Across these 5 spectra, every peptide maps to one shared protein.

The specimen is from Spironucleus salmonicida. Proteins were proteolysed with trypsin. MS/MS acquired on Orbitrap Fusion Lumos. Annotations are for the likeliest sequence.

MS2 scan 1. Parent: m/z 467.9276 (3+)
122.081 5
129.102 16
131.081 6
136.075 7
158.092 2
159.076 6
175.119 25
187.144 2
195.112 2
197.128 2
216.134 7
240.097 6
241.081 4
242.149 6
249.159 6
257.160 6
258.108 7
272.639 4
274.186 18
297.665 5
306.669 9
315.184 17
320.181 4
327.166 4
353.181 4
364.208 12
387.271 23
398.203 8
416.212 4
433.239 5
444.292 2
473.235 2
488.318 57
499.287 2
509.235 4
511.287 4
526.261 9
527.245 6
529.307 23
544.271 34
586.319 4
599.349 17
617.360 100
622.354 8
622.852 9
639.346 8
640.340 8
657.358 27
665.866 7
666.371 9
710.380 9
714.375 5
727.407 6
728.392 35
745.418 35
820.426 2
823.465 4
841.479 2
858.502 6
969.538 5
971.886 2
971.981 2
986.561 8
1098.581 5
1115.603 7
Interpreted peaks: 175.12 [y1]; 274.19 [y2]; 387.27 [y3]; 488.32 [y4]; 617.36 [y5]; 745.42 [y6]; 858.50 [y7]; 986.56 [y8]; 1115.60 [y9]; 622.35 [y10^2+]; 665.87 [y11^2+]; 159.08 [b2]; 416.21 [b4]; 544.27 [b5]; 272.64 [b5^2+]; 657.36 [b6]; 158.09 [y1-NH3]; 257.16 [y2-NH3]; 599.35 [y5-H2O]; 727.41 [y6-H2O]; 728.39 [y6-NH3]; 364.21 [y6-H2O^2+]; 841.48 [y7-NH3]; 969.54 [y8-NH3]; 1098.58 [y9-NH3]; 398.20 [b4-H2O]; 526.26 [b5-H2O]; 527.25 [b5-NH3]; 639.35 [b6-H2O]; 131.08 [a2]; 216.13 [internal-SK]; 240.10 [internal-EQ-H2O]; 242.15 [internal-QL]; 258.11 [internal-EQ]; 473.24 [internal-SKEQ]; 499.29 [internal-KEQL]; 622.85 [y10^2+ isotope]; 666.37 [y11^2+ isotope]
First choice: ASKEQLQETLVR
Probability correct: 0.99

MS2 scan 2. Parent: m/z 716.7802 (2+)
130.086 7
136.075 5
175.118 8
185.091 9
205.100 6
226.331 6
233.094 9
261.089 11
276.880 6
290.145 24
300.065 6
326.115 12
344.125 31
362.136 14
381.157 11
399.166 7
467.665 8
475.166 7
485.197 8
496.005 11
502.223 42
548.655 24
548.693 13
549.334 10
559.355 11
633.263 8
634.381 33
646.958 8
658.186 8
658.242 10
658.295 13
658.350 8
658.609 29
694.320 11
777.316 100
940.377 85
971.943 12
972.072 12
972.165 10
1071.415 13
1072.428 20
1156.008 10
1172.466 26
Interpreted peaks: 175.12 [y1]; 290.15 [y2]; 502.22 [y4]; 633.26 [y5]; 777.32 [y7]; 940.38 [y8]; 1071.42 [y9]; 1172.47 [y10]; 261.09 [b2]; 362.14 [b3]; 485.20 [y4-NH3]; 344.13 [b3-H2O]; 475.17 [b4-H2O]; 233.09 [a2]; 136.08 [Y immonium]
First choice: EMTMYGSMPDDR
Probability correct: 0.99

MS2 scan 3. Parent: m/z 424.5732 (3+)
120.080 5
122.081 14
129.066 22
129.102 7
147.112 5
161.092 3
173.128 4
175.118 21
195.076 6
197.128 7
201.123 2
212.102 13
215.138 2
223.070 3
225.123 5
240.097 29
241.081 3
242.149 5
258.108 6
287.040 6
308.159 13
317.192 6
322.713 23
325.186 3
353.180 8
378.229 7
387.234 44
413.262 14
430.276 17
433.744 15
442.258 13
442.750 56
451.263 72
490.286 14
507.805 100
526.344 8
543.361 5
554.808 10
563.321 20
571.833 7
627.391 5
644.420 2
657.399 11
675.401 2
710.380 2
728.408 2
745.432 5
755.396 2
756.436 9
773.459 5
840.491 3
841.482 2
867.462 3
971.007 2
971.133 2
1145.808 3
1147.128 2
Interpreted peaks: 175.12 [y1]; 644.42 [y5]; 322.71 [y5^2+]; 773.46 [y6]; 387.23 [y6^2+]; 451.26 [y7^2+]; 507.81 [y8^2+]; 571.83 [y9^2+]; 258.11 [b2]; 413.26 [y3-NH3]; 526.34 [y4-NH3]; 627.39 [y5-NH3]; 756.44 [y6-NH3]; 378.23 [y6-H2O^2+]; 442.26 [y7-H2O^2+]; 442.75 [y7-NH3^2+]; 563.32 [y9-NH3^2+]; 240.10 [b2-H2O]; 241.08 [b2-NH3]; 353.18 [b3-H2O]; 197.13 [internal-TL-H2O]; 215.14 [internal-TL]; 242.15 [internal-QL]
First choice: EQLQETLVRR
Probability correct: 0.99

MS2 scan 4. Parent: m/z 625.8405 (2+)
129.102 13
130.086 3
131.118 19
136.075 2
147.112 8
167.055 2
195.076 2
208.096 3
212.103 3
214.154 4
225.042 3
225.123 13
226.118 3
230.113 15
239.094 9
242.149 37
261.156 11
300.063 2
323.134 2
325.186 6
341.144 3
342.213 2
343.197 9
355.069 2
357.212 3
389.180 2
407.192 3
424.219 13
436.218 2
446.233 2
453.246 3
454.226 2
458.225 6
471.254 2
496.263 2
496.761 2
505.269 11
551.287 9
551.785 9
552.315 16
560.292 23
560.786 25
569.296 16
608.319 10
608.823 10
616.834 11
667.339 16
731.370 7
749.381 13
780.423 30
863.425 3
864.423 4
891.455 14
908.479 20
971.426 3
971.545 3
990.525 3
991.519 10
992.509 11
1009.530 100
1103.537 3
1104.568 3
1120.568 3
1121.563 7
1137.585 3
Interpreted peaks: 147.11 [y1]; 261.16 [y2]; 424.22 [y3]; 552.32 [y4]; 667.34 [y5]; 780.42 [y6]; 908.48 [y7]; 1009.53 [y8]; 505.27 [y8^2+]; 1137.59 [y9]; 569.30 [y9^2+]; 242.15 [b2]; 343.20 [b3]; 471.25 [b4]; 990.53 [b8]; 1104.57 [b9]; 129.10 [y1-H2O]; 130.09 [y1-NH3]; 407.19 [y3-NH3]; 891.46 [y7-NH3]; 446.23 [y7-NH3^2+]; 991.52 [y8-H2O]; 992.51 [y8-NH3]; 496.26 [y8-H2O^2+]; 496.76 [y8-NH3^2+]; 1120.57 [y9-NH3]; 560.29 [y9-H2O^2+]; 560.79 [y9-NH3^2+]; 225.12 [b2-NH3]; 325.19 [b3-H2O]; 453.25 [b4-H2O]; 454.23 [b4-NH3]; 214.15 [a2]; 616.83 [parent-H2O^2+]; 212.10 [internal-QT-H2O]; 230.11 [internal-QT]; 357.21 [internal-LDK]; 458.23 [internal-TQLD]; 136.08 [Y immonium]
First choice: IQTQLDKYNK
Probability correct: 0.99

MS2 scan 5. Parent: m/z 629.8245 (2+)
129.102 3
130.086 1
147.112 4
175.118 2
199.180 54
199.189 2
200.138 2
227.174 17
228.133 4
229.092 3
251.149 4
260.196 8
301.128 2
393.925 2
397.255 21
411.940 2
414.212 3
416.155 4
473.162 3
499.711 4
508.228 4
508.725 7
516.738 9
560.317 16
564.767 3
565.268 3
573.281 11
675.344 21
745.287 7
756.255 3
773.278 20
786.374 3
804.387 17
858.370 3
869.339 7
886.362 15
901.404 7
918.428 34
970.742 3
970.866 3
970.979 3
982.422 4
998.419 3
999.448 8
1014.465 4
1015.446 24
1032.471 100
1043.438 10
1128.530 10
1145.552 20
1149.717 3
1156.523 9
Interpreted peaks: 147.11 [y1]; 260.20 [y2]; 397.26 [y3]; 560.32 [y4]; 675.34 [y5]; 804.39 [y6]; 918.43 [y7]; 1032.47 [y8]; 516.74 [y8^2+]; 1145.55 [y9]; 573.28 [y9^2+]; 227.17 [b2]; 999.45 [b8]; 129.10 [y1-H2O]; 130.09 [y1-NH3]; 786.37 [y6-H2O]; 901.40 [y7-NH3]; 1014.47 [y8-H2O]; 1015.45 [y8-NH3]; 508.23 [y8-NH3^2+]; 1128.53 [y9-NH3]; 564.77 [y9-NH3^2+]; 982.42 [b8-NH3]; 199.18 [a2]; 200.14 [internal-LN-CO]; 228.13 [internal-LN]; 229.09 [internal-NN]; 251.15 [internal-HL]; 301.13 [internal-YH]; 414.21 [internal-YHL]; 416.16 [internal-DYH]; 473.16 [internal-NNED]; 565.27 [y9-NH3^2+ isotope]
First choice: ILNNEDYHLK
Probability correct: 0.99

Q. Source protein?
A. Dynamin (SS50377_14011, V6LP58).

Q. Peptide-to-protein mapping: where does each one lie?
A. ILNNEDYHLK (232-241), IQTQLDKYNK (313-322), EMTMYGSMPDDR (323-334), ASKEQLQETLVR (672-683), EQLQETLVRR (675-684).

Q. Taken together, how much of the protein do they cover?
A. Sequence coverage: 45/746 residues, 6%.